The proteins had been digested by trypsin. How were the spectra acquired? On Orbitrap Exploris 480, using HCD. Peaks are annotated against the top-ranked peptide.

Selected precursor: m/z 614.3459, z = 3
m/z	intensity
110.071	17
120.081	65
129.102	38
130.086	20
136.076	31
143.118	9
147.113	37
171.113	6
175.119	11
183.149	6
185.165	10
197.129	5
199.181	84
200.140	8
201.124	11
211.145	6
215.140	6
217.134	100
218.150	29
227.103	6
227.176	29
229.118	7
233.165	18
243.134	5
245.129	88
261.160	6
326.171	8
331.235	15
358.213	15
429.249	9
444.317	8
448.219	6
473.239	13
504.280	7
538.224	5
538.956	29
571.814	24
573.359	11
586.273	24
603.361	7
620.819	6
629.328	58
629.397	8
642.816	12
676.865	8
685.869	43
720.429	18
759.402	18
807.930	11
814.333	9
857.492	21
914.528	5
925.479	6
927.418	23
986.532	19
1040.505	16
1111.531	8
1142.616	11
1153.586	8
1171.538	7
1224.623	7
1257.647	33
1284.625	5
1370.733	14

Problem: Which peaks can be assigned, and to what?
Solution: 147.113 y1+ | 218.150 y2+ | 331.235 y3+ | 444.317 y4+ | 573.359 y5+ | 720.429 y6+ | 857.492 y7+ | 429.249 y7++ | 986.532 y8+ | 1142.616 y10+ | 571.814 y10++ | 1257.647 y11+ | 629.328 y11++ | 1370.733 y12+ | 685.869 y12++ | 759.402 y13++ | 807.930 y14++ | 538.956 y14+++ | 227.176 b2+ | 129.102 y1-H2O+ | 130.086 y1-NH3+ | 200.140 y2-H2O+ | 201.124 y2-NH3+ | 620.819 y11-NH3++ | 676.865 y12-H2O++ | 199.181 a2+ | 183.149 internal LP-CO | 211.145 internal LP | 215.140 internal EI-CO | 217.134 internal PF-CO | 229.118 internal LN[Deamidated] | 233.165 internal FL-CO | 243.134 internal EI | 245.129 internal PF | 261.160 internal FL | 358.213 internal LPF | 473.239 internal PFLN[Deamidated] | 110.071 H immonium | 120.081 F immonium

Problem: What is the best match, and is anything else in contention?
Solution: ILPFLN[Deamidated]GVEHFEILAK [99%]